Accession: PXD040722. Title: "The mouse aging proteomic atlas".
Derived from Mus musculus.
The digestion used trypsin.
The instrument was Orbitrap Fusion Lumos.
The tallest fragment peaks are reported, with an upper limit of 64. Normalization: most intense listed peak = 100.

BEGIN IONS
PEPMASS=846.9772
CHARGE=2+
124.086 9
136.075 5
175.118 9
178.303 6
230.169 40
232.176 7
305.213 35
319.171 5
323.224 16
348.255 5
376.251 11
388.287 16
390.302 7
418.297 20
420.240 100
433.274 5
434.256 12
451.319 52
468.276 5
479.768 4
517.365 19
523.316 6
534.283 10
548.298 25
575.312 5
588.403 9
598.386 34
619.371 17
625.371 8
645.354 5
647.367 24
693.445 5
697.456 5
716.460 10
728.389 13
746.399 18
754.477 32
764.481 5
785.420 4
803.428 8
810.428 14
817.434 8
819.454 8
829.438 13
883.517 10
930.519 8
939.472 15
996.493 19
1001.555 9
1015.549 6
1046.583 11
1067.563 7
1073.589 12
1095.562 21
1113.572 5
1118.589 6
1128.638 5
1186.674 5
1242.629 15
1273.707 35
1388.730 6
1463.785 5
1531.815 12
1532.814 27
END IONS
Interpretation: [TMTpro]-N[Deamidated]GGIYEGVFK[TMTpro]
ID confidence: almost certain
Not ruled out: -
Molecular formula: C66[13C]14H123N13[15N]4O22 | Calculated mass: 1691.9380 Da | Mass error: +1.1 ppm | Explained intensity: 50% | Bonds covered: 8 of 9 | Protein: Ataxin-2 (Atxn2, O70305) | Species: Mus musculus
Labelled peaks:
b1	420.24
y1	451.32
whole tag	305.21
y9	1273.71
y2	598.39
y4	754.48
b4	647.37
b8	1095.56
b7	996.49
a4	619.37
b9	1242.63
b6	939.47
b5	810.43
y6	1046.58
b3	534.28
y5	883.52
a8	1067.56
immonium Y	136.08
y3	697.46